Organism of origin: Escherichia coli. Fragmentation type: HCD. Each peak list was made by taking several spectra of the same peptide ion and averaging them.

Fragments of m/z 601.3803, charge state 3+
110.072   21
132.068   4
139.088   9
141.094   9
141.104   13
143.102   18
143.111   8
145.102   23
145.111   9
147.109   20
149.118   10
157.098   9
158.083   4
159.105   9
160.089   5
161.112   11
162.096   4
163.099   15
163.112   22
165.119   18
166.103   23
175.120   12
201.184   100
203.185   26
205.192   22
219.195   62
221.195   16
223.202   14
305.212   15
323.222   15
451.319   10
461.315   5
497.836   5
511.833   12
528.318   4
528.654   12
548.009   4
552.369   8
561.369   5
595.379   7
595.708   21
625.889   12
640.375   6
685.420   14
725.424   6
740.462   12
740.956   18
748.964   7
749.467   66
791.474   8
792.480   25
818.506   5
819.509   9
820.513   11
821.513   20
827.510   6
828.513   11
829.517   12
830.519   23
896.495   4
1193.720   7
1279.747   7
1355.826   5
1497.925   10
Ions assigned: 451.319 y1; 552.369 y2; 461.315 b1; 511.833 b3++; 561.369 b4++; 625.889 b5++; 595.379 prec-H2O+++; 595.708 prec-NH3+++; 305.212 whole tag
Best match: [+304.2054]-RK[+304.2054]EVETK[+304.2054] 0.90
PTMs: an iTRAQ 8-plex tag on the N-terminus, an iTRAQ 8-plex tag on K2 and an iTRAQ 8-plex tag on K7
Formula: C58[13C]21H140N21[15N]3O22
Intensity explained: 10%
Backbone bonds with an ion: 5 of 6
Protein's organism: Escherichia coli